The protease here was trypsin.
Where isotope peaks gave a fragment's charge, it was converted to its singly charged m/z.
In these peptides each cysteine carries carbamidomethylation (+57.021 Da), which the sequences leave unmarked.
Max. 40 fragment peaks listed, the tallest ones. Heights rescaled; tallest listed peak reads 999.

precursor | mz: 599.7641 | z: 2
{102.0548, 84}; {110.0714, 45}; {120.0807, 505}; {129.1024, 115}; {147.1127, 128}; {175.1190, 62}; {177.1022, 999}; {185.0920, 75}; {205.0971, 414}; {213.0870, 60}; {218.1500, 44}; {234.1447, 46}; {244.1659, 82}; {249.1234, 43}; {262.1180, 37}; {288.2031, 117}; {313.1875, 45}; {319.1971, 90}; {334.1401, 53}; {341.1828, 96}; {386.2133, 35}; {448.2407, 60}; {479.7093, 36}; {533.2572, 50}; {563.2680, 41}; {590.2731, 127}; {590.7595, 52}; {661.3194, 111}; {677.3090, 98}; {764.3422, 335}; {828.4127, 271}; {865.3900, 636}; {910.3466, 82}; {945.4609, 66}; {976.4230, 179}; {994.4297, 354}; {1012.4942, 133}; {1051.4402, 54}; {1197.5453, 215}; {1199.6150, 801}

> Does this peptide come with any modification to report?
Negative.

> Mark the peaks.
147.1127 → y1 +K
218.1500 → y2 +A
319.1971 → y3 +T
448.2407 → y4 +E
563.2680 → y5 +D
677.3090 → y6 +N
764.3422 → y7 +S
865.3900 → y8 +T
994.4297 → y9 +E
205.0971 → b2 +GF
334.1401 → b3 +E
129.1024 → y1-H2O
976.4230 → y9-H2O
177.1022 → a2
590.7595 → parent-H2O^2
102.0548 → imm(E)
120.0807 → imm(F)

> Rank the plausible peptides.
GFETSNDETAK
Assignment confidence: 0.99

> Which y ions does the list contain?
y1, y2, y3, y4, y5, y6, y7, y8 and y9.

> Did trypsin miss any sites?
Zero missed sites.

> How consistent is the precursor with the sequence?
The m/z should be 599.7648 in theory, so the error is -1.1 ppm.

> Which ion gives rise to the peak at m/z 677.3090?
The signal at m/z 677.3090 is annotated y6: the last 6 residues (NDETAK), charge 1+.